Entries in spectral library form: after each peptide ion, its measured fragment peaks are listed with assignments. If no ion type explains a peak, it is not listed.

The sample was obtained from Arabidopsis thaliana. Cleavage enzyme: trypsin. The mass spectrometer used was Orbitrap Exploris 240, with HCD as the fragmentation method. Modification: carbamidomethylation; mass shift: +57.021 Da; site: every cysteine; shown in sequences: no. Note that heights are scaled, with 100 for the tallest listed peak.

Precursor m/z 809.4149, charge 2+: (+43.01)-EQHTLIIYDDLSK
110.0715	100	imm H
129.1025	41	y1-H2O
130.0867	23	y1-NH3
136.0762	45	imm Y
147.1133	42	y1
173.0561	12	b1
215.1399	12	int(TL)
216.1358	19	y2-H2O
234.1458	70	y2
239.1143	13	int(HT)
347.2298	25	y3
394.1251	10	int(YDD)
410.1776	17	a3
438.1734	28	b3
462.2565	25	y4
507.2092	14	int(IYDD)
521.2068	14	b4-H2O
539.2201	36	b4
577.2860	15	y5
634.2945	21	b5-H2O
650.3510	18	y11-H2O²⁺
652.3079	27	b5
659.3577	19	y11²⁺
714.3818	10	y12-H2O²⁺
740.3441	37	y6
765.3928	42	b6
800.4115	23	precursor-H2O²⁺
800.9024	18	precursor-NH3²⁺
853.4364	46	y7
878.4818	19	b7
966.5182	36	y8
1079.6011	35	y9
1180.6552	43	y10
1271.5903	15	b10
1317.6960	16	y11
Reliability: highly likely

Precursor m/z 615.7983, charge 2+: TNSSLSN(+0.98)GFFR
120.0811	100	imm F
175.1194	34	y1
216.0985	37	b2
526.2780	24	y4
641.3071	15	y5
728.3376	44	y6
841.4194	20	y7
928.4512	14	y8
1015.4873	28	y9
Reliability: almost certain

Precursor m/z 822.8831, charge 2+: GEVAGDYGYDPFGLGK
120.0810	28	imm F
129.1024	27	y1-H2O
136.0761	43	imm Y
147.1135	25	y1
159.0768	28	a2
187.0719	67	b2
204.1351	31	y2
244.0940	28	int(AGD)
258.1459	15	a3
286.1416	62	b3
357.1801	17	b4
374.2427	18	y4
511.2150	34	b6-H2O
529.2283	18	b6
618.3643	100	y6
733.3951	23	y7
953.4719	40	y9
1288.5858	32	y12
1359.6456	21	y13
Reliability: almost certain

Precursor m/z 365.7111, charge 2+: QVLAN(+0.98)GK
129.1026	100	y1-H2O
130.0866	49	y1-NH3
147.1133	86	y1
186.1250	8	y2-H2O
187.1105	6	y2-NH3
200.1398	19	a2
204.1351	70	y2
210.1250	16	b2-H2O
228.1363	5	b2
252.1441	6	y5²⁺
319.1568	18	y3
324.1961	9	b3-NH3
356.7024	27	precursor-H2O²⁺
372.1887	4	y4-H2O
390.1993	35	y4
394.2466	6	b4-H2O
412.2561	16	b4
503.2834	30	y5
509.2731	23	b5-H2O
602.3458	5	y6
Reliability: almost certain